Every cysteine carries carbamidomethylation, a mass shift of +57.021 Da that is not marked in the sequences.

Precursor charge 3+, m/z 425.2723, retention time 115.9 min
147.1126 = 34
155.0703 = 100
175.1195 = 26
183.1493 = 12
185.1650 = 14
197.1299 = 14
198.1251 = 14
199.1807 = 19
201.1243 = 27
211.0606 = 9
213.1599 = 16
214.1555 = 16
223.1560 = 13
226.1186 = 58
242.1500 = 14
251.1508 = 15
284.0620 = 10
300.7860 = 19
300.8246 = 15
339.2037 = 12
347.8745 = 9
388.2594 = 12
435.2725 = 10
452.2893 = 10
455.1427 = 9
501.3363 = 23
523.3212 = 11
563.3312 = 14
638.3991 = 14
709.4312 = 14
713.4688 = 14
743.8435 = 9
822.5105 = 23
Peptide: LPQILAHLGALK
Confidence: 0.99
Elemental formula: C60H104N16O14; Calculated monoisotopic mass: 1272.7918 Da; Matched intensity: 30%; Cleavages seen: 7 of 11; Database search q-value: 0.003; Protein: Queuosine 5'-phosphate N-glycosylase/hydrolase (Qng1, A6KAK3); Species: Rattus norvegicus; Measured neutral mass: 1272.795 Da; Residues the ladder does not order: L1-Q3, G9-L11
Ion assignments: 147.1126 y1, 388.2594 y4, 501.3363 y5, 638.3991 y6, 709.4312 y7, 822.5105 y8, 339.2037 b3, 452.2893 b4, 435.2725 b8-NH3++, 183.1493 a2, 242.1500 LGA internal, 523.3212 PQILA internal

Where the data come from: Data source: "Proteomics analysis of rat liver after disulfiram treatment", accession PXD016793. organism=Rattus norvegicus. Conditions of this sample: strain: Sprague-Dawley; material: liver; treatment: none (standard diet alone); dose: 0 mg/kg body weight; medium: standard diet; time: 12 weeks. enzyme=trypsin. MS2 spectra: HCD, acquired on Q Exactive.